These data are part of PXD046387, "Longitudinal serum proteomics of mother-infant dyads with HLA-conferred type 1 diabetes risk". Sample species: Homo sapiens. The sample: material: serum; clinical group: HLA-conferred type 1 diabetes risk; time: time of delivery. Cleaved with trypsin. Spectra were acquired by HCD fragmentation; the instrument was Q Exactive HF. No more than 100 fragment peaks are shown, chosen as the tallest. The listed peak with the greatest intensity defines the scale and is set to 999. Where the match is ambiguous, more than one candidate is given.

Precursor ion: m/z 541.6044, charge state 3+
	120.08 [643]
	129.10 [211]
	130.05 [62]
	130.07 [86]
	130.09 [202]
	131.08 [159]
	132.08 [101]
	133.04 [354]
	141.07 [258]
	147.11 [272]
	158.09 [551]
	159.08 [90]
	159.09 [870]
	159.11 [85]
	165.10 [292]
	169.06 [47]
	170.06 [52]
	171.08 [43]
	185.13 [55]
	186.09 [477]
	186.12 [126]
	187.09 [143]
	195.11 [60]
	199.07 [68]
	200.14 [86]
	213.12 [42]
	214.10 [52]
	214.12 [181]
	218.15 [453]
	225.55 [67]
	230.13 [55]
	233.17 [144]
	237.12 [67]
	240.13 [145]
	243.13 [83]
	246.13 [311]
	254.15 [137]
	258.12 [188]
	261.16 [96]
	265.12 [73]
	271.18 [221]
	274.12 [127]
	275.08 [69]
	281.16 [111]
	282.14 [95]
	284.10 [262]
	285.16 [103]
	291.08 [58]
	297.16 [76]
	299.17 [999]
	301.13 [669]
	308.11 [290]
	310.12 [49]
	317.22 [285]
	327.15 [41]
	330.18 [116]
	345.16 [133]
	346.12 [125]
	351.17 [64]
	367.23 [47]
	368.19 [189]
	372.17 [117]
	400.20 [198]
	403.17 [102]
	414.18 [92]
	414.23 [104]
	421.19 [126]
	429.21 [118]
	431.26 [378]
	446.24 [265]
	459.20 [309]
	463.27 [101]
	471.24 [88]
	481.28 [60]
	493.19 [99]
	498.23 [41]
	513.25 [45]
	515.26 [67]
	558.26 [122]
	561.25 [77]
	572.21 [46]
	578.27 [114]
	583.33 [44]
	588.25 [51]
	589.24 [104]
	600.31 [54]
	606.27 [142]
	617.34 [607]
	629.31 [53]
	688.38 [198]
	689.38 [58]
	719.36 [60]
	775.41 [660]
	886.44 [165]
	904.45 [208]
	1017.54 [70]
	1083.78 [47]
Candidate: NALFC[+57.0215]LESAWNVAK (confidence 99%)
Mods: carbamidomethylation on C5
Calculated monoisotopic mass: 1621.7923 Da
Mass error: -0.5 ppm
Intensity explained: 78%
Cleavages seen: 12 of 13
Protein: Pregnancy zone protein (PZP, P20742)
Protein positions: 1129-1142
Organism: Homo sapiens
Precursor neutral mass: 1621.791 Da
Order not fixed by the main ion series: N1-A2
Ion assignments: 120.08 imm F, 129.10 y1-H2O, 130.09 y1-NH3, 131.08 SA-CO internal, 133.04 imm C(cam), 141.07 SA-H2O internal, 147.11 y1, 158.09 a2, 159.08 SA internal, 159.09 imm W, 169.06 b2-NH3, 185.13 AL internal, 186.09 b2, 186.12 NV-CO internal, 200.14 y2-H2O, 214.12 NV internal, 218.15 y2, 230.13 AW-CO internal, 233.17 LF-CO internal, 243.13 LE internal, 246.13 C[+57.0215]L-CO internal, 258.12 AW internal, 261.16 LF internal, 271.18 a3, 274.12 C[+57.0215]L internal, 281.16 b3-H2O, 282.14 b3-NH3, 285.16 NVA internal, 299.17 b3, 301.13 WN internal, 308.11 FC[+57.0215] internal, 317.22 y3, 327.15 SAW-H2O internal, 345.16 SAW internal, 372.17 AWN internal, 400.20 WNV internal, 403.17 C[+57.0215]LE internal, 414.23 y4-NH3, 421.19 LFC[+57.0215] internal, 429.21 b4-NH3, 431.26 y4, 446.24 b4, 459.20 SAWN internal, 471.24 AWNV internal, 578.27 a5, 589.24 b5-NH3, 600.31 y5-NH3, 606.27 b5, 617.34 y5, 688.38 y6, 719.36 b6, 775.41 y7, 886.44 y8-H2O, 904.45 y8, 1017.54 y9